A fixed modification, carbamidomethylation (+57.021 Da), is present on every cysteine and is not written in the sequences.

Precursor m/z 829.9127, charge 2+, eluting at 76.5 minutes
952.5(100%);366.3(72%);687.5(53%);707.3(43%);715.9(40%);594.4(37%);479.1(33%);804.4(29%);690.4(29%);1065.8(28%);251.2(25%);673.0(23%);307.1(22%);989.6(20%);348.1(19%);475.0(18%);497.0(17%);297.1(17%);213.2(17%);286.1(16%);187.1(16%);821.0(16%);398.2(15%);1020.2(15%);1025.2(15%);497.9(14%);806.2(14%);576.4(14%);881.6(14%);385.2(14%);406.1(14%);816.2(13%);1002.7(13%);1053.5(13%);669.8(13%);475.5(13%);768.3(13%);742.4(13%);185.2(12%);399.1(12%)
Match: DIHLDLPSTNFVCK
Posterior probability: 99%
Calculated monoisotopic mass: 1657.8134 Da | Mass error: -1.5 ppm | Matched intensity: 53% | Backbone bonds with an ion: 10 of 13 | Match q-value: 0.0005 | Protein match: Protein SON (Son, Q9QX47) | Position in protein: 1690-1703 | Organism: Mus musculus | Residues whose order the peaks leave open: D1-I2, N10-F11, C13-K14
Peaks accounted for:
y2 307.1
y3 406.1
y6 768.3
y8 952.5
y9 1065.8
y12++ 715.9
b3 366.3
b4 479.1
b5 594.4
b6 707.3
b7 804.4
b9++ 497.0
b3-H2O 348.1
b5-H2O 576.4
prec-H2O++ 821.0

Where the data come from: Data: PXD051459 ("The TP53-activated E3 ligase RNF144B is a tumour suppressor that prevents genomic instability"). Source organism: Mus musculus. Recorded for this sample: material: oncogene-expressing (E1A, HRas G12V) mouse embryonic fibroblasts; genotype: control shRNA (Renilla); medium: DMEM with 10% FBS. Protease used: trypsin. The instrument was Orbitrap Eclipse, and the fragmentation method was HCD. Fragment m/z values are accurate only to about 0.5.